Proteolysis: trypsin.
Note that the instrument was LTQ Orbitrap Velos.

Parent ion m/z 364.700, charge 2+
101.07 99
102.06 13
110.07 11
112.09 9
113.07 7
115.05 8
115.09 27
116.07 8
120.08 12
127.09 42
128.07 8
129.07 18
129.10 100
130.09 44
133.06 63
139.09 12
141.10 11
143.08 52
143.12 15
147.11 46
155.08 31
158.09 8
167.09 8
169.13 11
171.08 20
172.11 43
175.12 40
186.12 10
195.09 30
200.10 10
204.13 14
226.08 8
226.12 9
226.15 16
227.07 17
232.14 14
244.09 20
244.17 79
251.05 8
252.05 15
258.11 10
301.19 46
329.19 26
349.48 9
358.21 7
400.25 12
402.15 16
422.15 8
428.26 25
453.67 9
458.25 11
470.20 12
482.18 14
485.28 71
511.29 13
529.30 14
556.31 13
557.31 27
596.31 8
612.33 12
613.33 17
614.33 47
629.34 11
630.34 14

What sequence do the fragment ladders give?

Precursor at m/z 364.700 and 2+, hence neutral mass 727.385 Da.

Start at 19.018 (water plus a proton) and follow the y series from the C-terminus:
y1 147.11: +128.09 = K
y2 244.17: +97.06 = P
y4 400.25: +156.08 = a gap that fits G + V (order open)
y5 529.30: +129.05 = E
Remaining mass between the last y ion and MH+: 199.09 = a gap that fits A + Q (order open)

b series, N-terminal end first, starting from the mass of a proton (1.007):
b1 129.07: +128.06 = A with the terminal +57.02
b2 200.10: +71.03 = A

What the steps support is (+57.02)-AAE[gap 156.08]PK; they leave the rest open.

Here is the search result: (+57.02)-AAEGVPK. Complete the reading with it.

156.08 = GV (calculated 156.090)
Peptide mass: 727.386 Da (calculated).

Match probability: 0.85
Peaks accounted for:
- y1-H2O, 129.10
- a1, 101.07
- y2, 244.17
- y1, 147.11
- y1-NH3, 130.09
- a2, 172.11
- b1, 129.07
- y2-H2O, 226.15
- y5, 529.30
- y5-H2O, 511.29
- Imm-E, 102.06
- y4, 400.25
- b2, 200.10
- AEG internal, 258.11